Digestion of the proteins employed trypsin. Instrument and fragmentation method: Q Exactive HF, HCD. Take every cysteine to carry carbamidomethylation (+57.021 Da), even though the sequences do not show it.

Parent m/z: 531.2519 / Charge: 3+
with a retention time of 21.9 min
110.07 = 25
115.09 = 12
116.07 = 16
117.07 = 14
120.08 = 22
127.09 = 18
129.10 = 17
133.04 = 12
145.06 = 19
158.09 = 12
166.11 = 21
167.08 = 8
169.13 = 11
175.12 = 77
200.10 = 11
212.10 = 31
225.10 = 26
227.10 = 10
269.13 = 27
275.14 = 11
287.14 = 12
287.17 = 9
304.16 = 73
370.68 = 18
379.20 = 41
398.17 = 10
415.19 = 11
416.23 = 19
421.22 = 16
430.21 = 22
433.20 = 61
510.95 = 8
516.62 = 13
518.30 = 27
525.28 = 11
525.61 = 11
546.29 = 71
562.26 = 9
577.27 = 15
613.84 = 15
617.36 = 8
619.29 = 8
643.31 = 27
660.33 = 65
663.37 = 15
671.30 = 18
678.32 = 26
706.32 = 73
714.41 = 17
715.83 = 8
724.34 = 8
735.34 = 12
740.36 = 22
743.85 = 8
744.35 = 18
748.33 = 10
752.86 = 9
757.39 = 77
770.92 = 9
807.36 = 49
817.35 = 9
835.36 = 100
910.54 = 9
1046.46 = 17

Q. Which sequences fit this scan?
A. SGERFEEPNLEER [99%]

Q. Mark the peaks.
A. 117.07 = a(2) | 120.08 = imm(F) | 145.06 = b(2) | 158.09 = y(1)-NH3 | 175.12 = y(1) | 212.10 = internal-PN | 227.10 = internal-EP | 287.14 = y(2)-NH3 | 304.16 = y(2) | 370.68 = y(6)-NH3^2 | 379.20 = y(6)^2 | 415.19 = y(3)-H2O | 430.21 = b(4) | 433.20 = y(3) | 546.29 = y(4) | 562.26 = internal-ERFE | 577.27 = b(5) | 643.31 = y(5)-NH3 | 660.33 = y(5) | 678.32 = a(6) | 706.32 = b(6) | 715.83 = y(11)-NH3^2 | 724.34 = y(11)^2 | 740.36 = y(6)-NH3 | 743.85 = y(12)-H2O^2 | 744.35 = y(12)-NH3^2 | 752.86 = y(12)^2 | 757.39 = y(6) | 807.36 = a(7) | 817.35 = b(7)-H2O | 835.36 = b(7) | 1046.46 = b(9)

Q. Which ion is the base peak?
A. The ion b(7) accounts for m/z 835.36: the first 7 residues (SGERFEE), charge 1+.

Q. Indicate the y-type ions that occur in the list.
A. y1, y2, y3, y4, y5, y6, y11 and y12.